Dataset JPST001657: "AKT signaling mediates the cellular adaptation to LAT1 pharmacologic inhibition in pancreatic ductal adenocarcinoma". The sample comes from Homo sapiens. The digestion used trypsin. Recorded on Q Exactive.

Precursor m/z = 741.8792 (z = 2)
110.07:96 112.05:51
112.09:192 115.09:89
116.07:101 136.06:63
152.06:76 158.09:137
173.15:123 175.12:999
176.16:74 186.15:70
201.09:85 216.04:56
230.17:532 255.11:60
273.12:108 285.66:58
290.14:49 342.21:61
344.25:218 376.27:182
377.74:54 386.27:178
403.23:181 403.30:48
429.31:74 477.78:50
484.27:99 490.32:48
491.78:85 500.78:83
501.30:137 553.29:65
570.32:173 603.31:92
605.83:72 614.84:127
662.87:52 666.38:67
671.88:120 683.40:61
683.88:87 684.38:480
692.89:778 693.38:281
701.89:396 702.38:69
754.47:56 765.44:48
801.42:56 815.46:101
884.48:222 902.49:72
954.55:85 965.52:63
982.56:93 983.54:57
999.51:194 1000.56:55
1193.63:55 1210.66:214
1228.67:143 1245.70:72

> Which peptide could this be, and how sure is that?
(tmt)-RDS(ph)IVAELDR
Conf.: near certain

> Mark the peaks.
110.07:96 [n/a] 112.05:51 [n/a]
112.09:192 [imm(R-NH3)] 115.09:89 [n/a]
116.07:101 [n/a] 136.06:63 [n/a]
152.06:76 [n/a] 158.09:137 [y1-NH3]
173.15:123 [n/a] 175.12:999 [y1]
176.16:74 [n/a] 186.15:70 [n/a]
201.09:85 [AE internal] 216.04:56 [n/a]
230.17:532 [intact tag] 255.11:60 [n/a]
273.12:108 [y2-NH3] 285.66:58 [n/a]
290.14:49 [y2] 342.21:61 [n/a]
344.25:218 [n/a] 376.27:182 [n/a]
377.74:54 [n/a] 386.27:178 [b1]
403.23:181 [y3] 403.30:48 [n/a]
429.31:74 [n/a] 477.78:50 [n/a]
484.27:99 [b2-NH3] 490.32:48 [n/a]
491.78:85 [b7-H3PO4++] 500.78:83 [n/a]
501.30:137 [b2] 553.29:65 [n/a]
570.32:173 [b3-H3PO4] 603.31:92 [y5]
605.83:72 [b9-H3PO4++] 614.84:127 [n/a]
662.87:52 [n/a] 666.38:67 [n/a]
671.88:120 [n/a] 683.40:61 [b4-H3PO4]
683.88:87 [n/a] 684.38:480 [n/a]
692.89:778 [parent-H3PO4++] 693.38:281 [n/a]
701.89:396 [n/a] 702.38:69 [y6]
754.47:56 [n/a] 765.44:48 [n/a]
801.42:56 [n/a] 815.46:101 [y7]
884.48:222 [y8-H3PO4] 902.49:72 [n/a]
954.55:85 [n/a] 965.52:63 [n/a]
982.56:93 [n/a] 983.54:57 [n/a]
999.51:194 [y9-H3PO4] 1000.56:55 [n/a]
1193.63:55 [n/a] 1210.66:214 [b9-H3PO4]
1228.67:143 [n/a] 1245.70:72 [n/a]